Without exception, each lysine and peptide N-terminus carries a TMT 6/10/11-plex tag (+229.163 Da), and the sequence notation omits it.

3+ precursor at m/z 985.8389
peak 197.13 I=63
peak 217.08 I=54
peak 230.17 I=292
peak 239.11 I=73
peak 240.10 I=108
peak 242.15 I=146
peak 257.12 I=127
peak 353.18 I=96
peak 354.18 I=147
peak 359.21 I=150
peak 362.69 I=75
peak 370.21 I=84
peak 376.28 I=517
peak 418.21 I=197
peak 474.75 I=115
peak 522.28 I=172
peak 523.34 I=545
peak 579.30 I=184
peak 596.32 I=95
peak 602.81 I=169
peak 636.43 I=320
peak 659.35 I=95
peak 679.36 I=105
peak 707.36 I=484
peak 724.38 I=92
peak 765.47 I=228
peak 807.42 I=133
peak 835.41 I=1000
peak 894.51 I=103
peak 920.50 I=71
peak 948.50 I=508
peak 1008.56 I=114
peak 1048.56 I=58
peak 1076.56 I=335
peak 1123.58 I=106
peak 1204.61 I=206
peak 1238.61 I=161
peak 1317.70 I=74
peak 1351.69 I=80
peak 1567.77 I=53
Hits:
1. EYGQQLQQLASEIDDNEELFK 0.99
Elemental formula: C124[13C]8H205N29[15N]2O45 | Calculated mass: 2954.4915 Da | Matched intensity: 83% | Bond coverage: 19 of 20 | Neutral mass: 2954.495 Da
What each peak is:
217.08  int. SE
230.17  whole tag
242.15  int. QL
257.12  int. QQ
359.21  b1
370.21  int. QQL
376.28  y1
522.28  b2
523.34  y2
579.30  b3
636.43  y3
679.36  a4
707.36  b4
765.47  y4
807.42  a5
835.41  b5
894.51  y5
920.50  a6
948.50  b6
1008.56  y6
1048.56  a7
1076.56  b7
1123.58  y7
1204.61  b8
1238.61  y8
1317.70  b9
1351.69  y9
1567.77  y11

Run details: Species: Drosophila melanogaster. Recorded for this sample: run type: fraction series; strain: w1118; material: thorax (skeletal muscle), male; mixed conditions: age 1 week and 8 weeks; fraction: 8. The proteins underwent trypsin digestion. Acquired on Orbitrap Fusion with HCD.